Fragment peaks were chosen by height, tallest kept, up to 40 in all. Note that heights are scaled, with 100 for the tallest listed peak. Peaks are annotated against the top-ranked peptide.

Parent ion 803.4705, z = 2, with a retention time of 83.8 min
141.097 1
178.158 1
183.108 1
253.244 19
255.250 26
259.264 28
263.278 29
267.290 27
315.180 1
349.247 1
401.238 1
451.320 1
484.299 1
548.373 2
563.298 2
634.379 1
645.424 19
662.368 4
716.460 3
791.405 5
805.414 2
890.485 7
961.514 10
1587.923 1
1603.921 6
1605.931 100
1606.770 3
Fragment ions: 451.320 y1 +K(+304.21) | 548.373 y2 +P | 645.424 y3 +P | 716.460 y4 +A | 563.298 b2 +(+304.21)-EE | 662.368 b3 +V | 791.405 b4 +E | 890.485 b5 +V | 961.514 b6 +A | 634.379 a3 | 1605.931 parent
Proposed sequence: (+304.21)-EEVEVAPPK(+304.21) 0.99
Calculated mass: 1604.9271 Da; Precursor error: -0.4 ppm; Intensity explained: 51%; Backbone bonds with an ion: 7 of 8; Measured neutral mass: 1604.926 Da; Order taken from the database: E1-E2

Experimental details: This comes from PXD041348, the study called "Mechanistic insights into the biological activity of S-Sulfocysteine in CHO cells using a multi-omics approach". Sample organism: Cricetulus griseus. Sample conditions: run type: fraction series; strain: CHO-K1 GS; material: cells; extract: tryptic peptides, high pH reversed-phase fraction; fraction: fraction 1. The digesting enzyme was trypsin. Mass spectrometer used: timsTOF Pro.